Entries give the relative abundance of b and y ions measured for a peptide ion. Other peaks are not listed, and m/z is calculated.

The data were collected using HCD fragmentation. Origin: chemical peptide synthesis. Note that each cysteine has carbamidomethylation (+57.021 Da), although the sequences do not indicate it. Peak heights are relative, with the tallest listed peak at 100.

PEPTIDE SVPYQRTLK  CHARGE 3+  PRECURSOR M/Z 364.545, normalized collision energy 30
- 147.113 / 27 y1
- 187.108 / 33 b2
- 260.197 / 4 y2
- 323.206 / 2 y5++
- 361.245 / 2 y3
- 404.737 / 26 y6++
- 453.264 / 81 y7++
- 645.404 / 59 y5
- 808.468 / 100 y6

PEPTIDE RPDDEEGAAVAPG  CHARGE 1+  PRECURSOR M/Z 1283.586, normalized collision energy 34
- 173.092 / 3 y2
- 254.161 / 58 b2
- 369.188 / 72 b3
- 484.215 / 100 b4
- 613.258 / 20 b5
- 742.300 / 35 b6
- 799.322 / 7 b7
- 870.359 / 7 b8
- 941.396 / 12 b9
- 1040.464 / 17 b10
- 1111.501 / 18 b11
- 1208.554 / 3 b12

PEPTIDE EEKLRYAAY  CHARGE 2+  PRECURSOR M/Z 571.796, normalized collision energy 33
- 182.081 / 100 y1
- 253.118 / 40 y2
- 259.092 / 7 b2
- 378.706 / 2 y6++
- 442.753 / 28 y7++
- 445.740 / 4 b7++
- 481.259 / 16 b8++
- 500.271 / 6 b4
- 507.274 / 7 y8++
- 643.320 / 44 y5
- 656.373 / 7 b5
- 756.404 / 83 y6
- 819.436 / 5 b6
- 884.499 / 55 y7
- 890.473 / 22 b7
- 961.510 / 30 b8
- 1013.541 / 5 y8

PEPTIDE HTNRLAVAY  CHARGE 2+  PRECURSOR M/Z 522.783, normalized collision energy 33
- 182.081 / 63 y1
- 239.114 / 20 b2
- 253.118 / 37 y2
- 255.133 / 7 b4++
- 311.675 / 15 b5++
- 347.193 / 100 b6++
- 352.187 / 2 y3
- 396.727 / 79 b7++
- 432.246 / 55 b8++
- 509.258 / 6 b4
- 622.342 / 6 b5
- 692.409 / 5 y6
- 693.379 / 52 b6
- 792.448 / 42 b7
- 806.452 / 42 y7
- 863.485 / 28 b8
- 907.500 / 96 y8

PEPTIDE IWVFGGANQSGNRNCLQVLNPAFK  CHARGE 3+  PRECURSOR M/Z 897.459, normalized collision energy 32
- 147.113 / 4 y1
- 183.113 / 1 y3++
- 294.181 / 14 y2
- 300.171 / 100 b2
- 365.218 / 2 y3
- 399.239 / 18 b3
- 462.271 / 53 y4
- 546.307 / 1 b4
- 576.314 / 15 y5
- 603.329 / 1 b5
- 689.398 / 7 y6
- 694.347 / 1 b13++
- 730.396 / 1 y12++
- 731.388 / 1 b7
- 787.417 / 1 y13++
- 788.466 / 5 y7
- 815.928 / 2 y14++
- 845.430 / 1 b8
- 859.444 / 6 y15++
- 916.525 / 2 y8
- 923.473 / 2 y16++
- 973.489 / 1 b9
- 980.495 / 5 y17++
- 1001.489 / 1 b18++
- 1016.013 / 3 y18++
- 1029.609 / 1 y9
- 1044.524 / 6 y19++
- 1073.035 / 22 y20++
- 1146.569 / 31 y21++
- 1189.640 / 1 y10
- 1196.103 / 21 y22++
- 1289.143 / 1 y23++
- 1303.683 / 1 y11
- 1902.903 / 1 b17

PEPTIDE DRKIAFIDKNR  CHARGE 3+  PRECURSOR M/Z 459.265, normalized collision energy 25
- 175.119 / 9 y1
- 200.619 / 3 b3++
- 209.132 / 11 y3++
- 257.161 / 2 b4++
- 266.646 / 11 y4++
- 272.135 / 3 b2
- 289.162 / 10 y2
- 292.679 / 5 b5++
- 323.188 / 26 y5++
- 366.214 / 28 b6++
- 396.722 / 19 y6++
- 400.230 / 6 b3
- 417.257 / 34 y3
- 422.756 / 26 b7++
- 432.240 / 10 y7++
- 480.269 / 22 b8++
- 513.314 / 10 b4
- 532.284 / 100 y4
- 544.317 / 7 b9++
- 552.830 / 5 y9++
- 584.352 / 18 b5
- 601.338 / 5 b10++
- 645.368 / 40 y5
- 731.420 / 24 b6
- 792.436 / 10 y6
- 844.504 / 4 b7
- 863.473 / 4 y7
- 959.531 / 6 b8

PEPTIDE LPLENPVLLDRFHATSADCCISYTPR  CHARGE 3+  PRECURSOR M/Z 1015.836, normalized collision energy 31
- 175.119 / 8 y1
- 211.144 / 100 b2
- 272.172 / 12 y2
- 312.161 / 4 y5++
- 324.228 / 17 b3
- 373.219 / 6 y3
- 453.271 / 38 b4
- 536.283 / 7 y4
- 567.314 / 36 b5
- 623.315 / 13 y5
- 736.399 / 4 y6
- 763.435 / 6 b7
- 808.451 / 7 b14++
- 819.854 / 4 y14++
- 896.429 / 7 y7
- 971.438 / 26 y16++
- 995.523 / 5 b18++
- 1028.952 / 7 y17++
- 1056.460 / 30 y8
- 1085.494 / 16 y18++
- 1142.036 / 16 y19++
- 1171.487 / 8 y9
- 1191.570 / 7 y20++
- 1240.096 / 70 y21++
- 1297.118 / 28 y22++
- 1329.556 / 9 y11
- 1361.639 / 16 y23++
- 1418.181 / 11 y24++
- 1430.604 / 10 y12
- 1501.641 / 10 y13

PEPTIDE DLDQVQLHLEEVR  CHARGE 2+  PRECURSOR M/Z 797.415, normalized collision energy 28
- 175.119 / 21 y1
- 229.118 / 26 b2
- 274.187 / 46 y2
- 344.145 / 19 b3
- 391.711 / 1 y6++
- 403.230 / 17 y3
- 472.204 / 51 b4
- 512.283 / 8 y8++
- 532.273 / 29 y4
- 561.817 / 15 y9++
- 571.272 / 38 b5
- 625.846 / 54 y10++
- 645.357 / 42 y5
- 683.360 / 56 y11++
- 699.331 / 14 b6
- 739.902 / 24 y12++
- 782.416 / 100 y6
- 812.415 / 18 b7
- 895.500 / 58 y7
- 949.474 / 20 b8
- 1023.558 / 100 y8
- 1062.558 / 13 b9
- 1122.627 / 35 y9
- 1191.600 / 9 b10
- 1250.685 / 6 y10
- 1320.643 / 16 b11
- 1365.712 / 6 y11
- 1419.711 / 7 b12

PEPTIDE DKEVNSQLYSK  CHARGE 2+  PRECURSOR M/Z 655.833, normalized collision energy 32
- 147.113 / 23 y1
- 234.145 / 60 y2
- 244.129 / 44 b2
- 373.172 / 58 b3
- 397.208 / 44 y3
- 472.240 / 27 b4
- 510.292 / 25 y4
- 586.283 / 6 b5
- 598.320 / 34 y10++
- 638.351 / 14 y5
- 725.383 / 31 y6
- 801.374 / 9 b7
- 839.426 / 83 y7
- 914.458 / 12 b8
- 938.494 / 90 y8
- 1067.537 / 100 y9
- 1077.521 / 9 b9
- 1164.553 / 3 b10

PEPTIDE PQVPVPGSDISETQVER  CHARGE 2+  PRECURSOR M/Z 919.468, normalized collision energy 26
- 175.119 / 2 y1
- 226.119 / 63 b2
- 304.162 / 1 y2
- 325.187 / 100 b3
- 403.230 / 1 y3
- 422.240 / 6 b4
- 521.308 / 34 b5
- 531.289 / 1 y4
- 618.361 / 1 b6
- 632.336 / 3 y5
- 659.318 / 31 y12++
- 675.382 / 1 b7
- 708.852 / 1 y13++
- 757.378 / 18 y14++
- 761.379 / 1 y6
- 762.414 / 1 b8
- 806.912 / 20 y15++
- 848.411 / 3 y7
- 870.942 / 1 y16++
- 877.441 / 2 b9
- 961.495 / 5 y8
- 990.525 / 1 b10
- 1076.522 / 2 y9
- 1077.557 / 1 b11
- 1163.554 / 1 y10
- 1206.600 / 1 b12
- 1220.575 / 2 y11
- 1317.628 / 54 y12
- 1416.697 / 2 y13
- 1513.749 / 58 y14
- 1612.818 / 3 y15

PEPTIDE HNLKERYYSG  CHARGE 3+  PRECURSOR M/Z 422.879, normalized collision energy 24
- 163.071 / 57 y2
- 247.148 / 4 b4++
- 252.109 / 29 b2
- 311.669 / 5 b5++
- 326.135 / 3 y3
- 365.193 / 14 b3
- 387.674 / 2 y6++
- 389.720 / 12 b6++
- 451.722 / 2 y7++
- 471.251 / 23 b7++
- 493.288 / 3 b4
- 508.264 / 6 y8++
- 552.783 / 100 b8++
- 565.285 / 31 y9++
- 596.299 / 69 b9++
- 645.299 / 9 y5
- 774.342 / 24 y6
- 902.437 / 3 y7

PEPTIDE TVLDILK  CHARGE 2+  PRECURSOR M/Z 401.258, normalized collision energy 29
- 147.113 / 14 y1
- 201.123 / 33 b2
- 260.197 / 32 y2
- 301.200 / 1 y5++
- 314.207 / 5 b3
- 350.734 / 1 y6++
- 373.281 / 19 y3
- 429.234 / 2 b4
- 488.308 / 17 y4
- 542.318 / 1 b5
- 601.392 / 100 y5
- 700.460 / 11 y6

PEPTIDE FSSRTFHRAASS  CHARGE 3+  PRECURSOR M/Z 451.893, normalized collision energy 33
- 106.050 / 7 y1
- 193.082 / 3 y2
- 235.108 / 2 b2
- 314.662 / 2 y6++
- 388.196 / 1 y7++
- 432.212 / 1 b7++
- 438.720 / 1 y8++
- 478.241 / 1 b4
- 491.257 / 3 y5
- 510.262 / 2 b8++
- 516.770 / 3 y9++
- 545.781 / 2 b9++
- 560.286 / 31 y10++
- 579.289 / 2 b5
- 581.299 / 6 b10++
- 603.802 / 100 y11++
- 624.815 / 4 b11++
- 628.316 / 4 y6
- 726.357 / 1 b6
- 775.385 / 1 y7
- 863.416 / 1 b7
- 876.432 / 2 y8